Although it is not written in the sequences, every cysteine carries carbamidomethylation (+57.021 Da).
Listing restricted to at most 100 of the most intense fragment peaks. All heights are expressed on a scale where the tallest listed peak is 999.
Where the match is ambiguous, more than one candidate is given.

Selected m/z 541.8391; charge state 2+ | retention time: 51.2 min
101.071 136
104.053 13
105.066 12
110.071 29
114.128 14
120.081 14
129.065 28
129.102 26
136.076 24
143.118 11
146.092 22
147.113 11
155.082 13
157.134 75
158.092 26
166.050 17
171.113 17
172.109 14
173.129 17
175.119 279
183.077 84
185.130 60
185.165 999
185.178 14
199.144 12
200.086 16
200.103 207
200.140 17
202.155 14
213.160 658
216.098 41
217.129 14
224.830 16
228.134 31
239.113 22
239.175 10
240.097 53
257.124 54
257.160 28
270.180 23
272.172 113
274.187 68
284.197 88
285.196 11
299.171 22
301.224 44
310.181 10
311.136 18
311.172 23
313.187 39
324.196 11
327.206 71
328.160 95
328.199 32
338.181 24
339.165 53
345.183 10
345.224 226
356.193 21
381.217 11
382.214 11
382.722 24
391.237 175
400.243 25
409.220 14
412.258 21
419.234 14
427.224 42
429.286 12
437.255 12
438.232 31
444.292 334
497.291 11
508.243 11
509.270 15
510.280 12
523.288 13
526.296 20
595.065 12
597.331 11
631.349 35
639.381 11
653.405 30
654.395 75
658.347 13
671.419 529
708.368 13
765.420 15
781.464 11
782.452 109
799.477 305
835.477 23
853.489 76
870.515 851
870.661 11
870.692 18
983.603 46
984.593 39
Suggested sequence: VLAQQVVAVR
How sure: very strong, 99%
Other contenders: none close
Share of listed intensity explained: 78%; Bonds covered: 8 of 9; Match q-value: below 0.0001; Protein: Uncharacterized protein (CHLRE_13g567363v5, A0A2K3CZD8); Location: 247-256; Species: Chlamydomonas reinhardtii; Order not fixed by the main ion series: Q5-V6
Annotation: 175.119 [y1], 274.187 [y2], 345.224 [y3], 444.292 [y4], 671.419 [y6], 799.477 [y7], 400.243 [y7^2+], 870.515 [y8], 983.603 [y9], 213.160 [b2], 284.197 [b3], 412.258 [b4], 639.381 [b6], 158.092 [y1-NH3], 257.160 [y2-NH3], 328.199 [y3-NH3], 654.395 [y6-NH3], 782.452 [y7-NH3], 853.489 [y8-NH3], 523.288 [b5-NH3], 185.165 [a2], 143.118 [int(VA-CO)], 157.134 [int(LA-CO)], 171.113 [int(VA)], 172.109 [int(AQ-CO)], 185.130 [int(LA)], 199.144 [int(VV)], 200.103 [int(AQ)], 200.140 [int(QV-CO)], 228.134 [int(QV)], 257.124 [int(QQ)], 270.180 [int(VVA)], 313.187 [int(LAQ)], 328.160 [int(AQQ)], 356.193 [int(QQV)], 101.071 [Q immonium]

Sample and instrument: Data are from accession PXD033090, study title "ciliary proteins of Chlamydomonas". Sample: Chlamydomonas reinhardtii. Sample conditions: strain: 21gr (CC-1690, mt+); genotype: wild type; material: cilia. For digestion, trypsin was used. Precursors were fragmented using HCD; instrument: Q Exactive HF.